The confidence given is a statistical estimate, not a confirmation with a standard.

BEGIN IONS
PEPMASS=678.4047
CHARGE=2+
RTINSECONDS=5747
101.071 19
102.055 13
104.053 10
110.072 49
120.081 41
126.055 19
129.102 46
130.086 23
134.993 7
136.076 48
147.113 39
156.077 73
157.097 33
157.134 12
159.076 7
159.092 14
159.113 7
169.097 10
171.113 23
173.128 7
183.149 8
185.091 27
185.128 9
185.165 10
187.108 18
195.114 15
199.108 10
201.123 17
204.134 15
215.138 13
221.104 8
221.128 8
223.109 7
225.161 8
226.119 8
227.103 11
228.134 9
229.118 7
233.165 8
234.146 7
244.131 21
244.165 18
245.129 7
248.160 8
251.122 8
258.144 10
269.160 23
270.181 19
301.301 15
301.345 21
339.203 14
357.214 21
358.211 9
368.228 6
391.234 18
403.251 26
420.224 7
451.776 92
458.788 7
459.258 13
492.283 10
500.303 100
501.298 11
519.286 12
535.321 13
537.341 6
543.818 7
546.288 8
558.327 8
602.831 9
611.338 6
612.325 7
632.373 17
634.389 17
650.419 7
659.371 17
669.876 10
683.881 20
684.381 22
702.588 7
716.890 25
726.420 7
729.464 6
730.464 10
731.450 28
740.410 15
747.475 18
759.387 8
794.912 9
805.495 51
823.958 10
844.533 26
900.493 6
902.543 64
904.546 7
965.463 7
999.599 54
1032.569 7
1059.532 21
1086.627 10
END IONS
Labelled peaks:
110.072: immonium H
156.077: y(1)
171.113: b(2)
226.119: int PGA
228.134: int GAV
244.131: int GVS
269.160: y(2)
270.181: b(3)
339.203: b(4)-H2O
357.214: b(4)
368.228: y(3)
403.251: y(8)^2+
420.224: int PPPGA
451.776: y(9)^2+
500.303: y(10)^2+
535.321: int PPGAVL
537.341: int PGAVLV
543.818: y(11)^2+
805.495: y(8)
902.543: y(9)
999.599: y(10)
1086.627: y(11)
Top hit: LGVSPPPGAVLVLH
Reliability: very strong
Calculated mass: 1354.7973 Da
Precursor error: -1.8 ppm
Explained intensity: 39%
Organism: Mus musculus
Precursor neutral mass: 1354.795 Da
Specificity: one end was not made by the enzyme

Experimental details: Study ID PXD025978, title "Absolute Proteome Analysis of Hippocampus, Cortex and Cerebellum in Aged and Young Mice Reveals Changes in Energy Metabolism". Organism(s): Mus musculus. Sample conditions: strain: C57BL/10J; extract: SDS lysate, MED FASP LysC and trypsin digest. Proteolysis was carried out with trypsin. Data were collected with HCD fragmentation on Q Exactive HF.